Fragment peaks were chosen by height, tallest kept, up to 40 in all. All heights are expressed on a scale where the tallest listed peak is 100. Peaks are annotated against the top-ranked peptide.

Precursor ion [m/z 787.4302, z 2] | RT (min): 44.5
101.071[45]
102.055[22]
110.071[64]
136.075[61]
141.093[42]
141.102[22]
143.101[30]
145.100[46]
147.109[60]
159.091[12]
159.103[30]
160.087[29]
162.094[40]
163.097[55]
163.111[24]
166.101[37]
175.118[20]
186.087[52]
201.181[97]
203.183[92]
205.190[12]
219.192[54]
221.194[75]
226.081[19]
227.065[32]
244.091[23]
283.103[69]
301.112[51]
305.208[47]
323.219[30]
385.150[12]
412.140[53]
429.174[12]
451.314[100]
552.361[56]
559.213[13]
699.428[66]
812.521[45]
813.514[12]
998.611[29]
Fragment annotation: 451.31 -> y1 +K(itraq8), 552.36 -> y2 +T, 699.43 -> y3 +F, 812.52 -> y4 +L, 998.61 -> y6 +SV, 244.09 -> b2 +QD, 301.11 -> b3 +G, 429.17 -> b4 +Q, 226.08 -> b2-H2O, 227.07 -> b2-NH3, 283.10 -> b3-H2O, 412.14 -> b4-NH3, 559.21 -> b5-NH3, 101.07 -> a1, 305.21 -> cleaved tag
Candidate sequences:
1) QDGQFSVLFTK(itraq8) (99%)
Mods: an iTRAQ 8-plex tag on K11; Share of listed intensity explained: 39%; Protein: Alpha-2-HS-glycoprotein (AHSG, P12763); Species: Bos taurus; Observed mass: 1572.846 Da; Residues the ladder does not order: Q1-D2, S6-V7

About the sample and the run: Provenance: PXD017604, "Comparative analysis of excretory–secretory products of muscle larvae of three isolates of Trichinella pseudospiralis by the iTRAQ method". The sample under study is from Trichinella pseudospiralis. The sample: material: excretory-secretory products of muscle larvae; time: muscle larva stage; isolates mixed: USA, Australia, Russia (2 channels each). The proteins had been digested by trypsin. Instrument for these spectra: Q Exactive.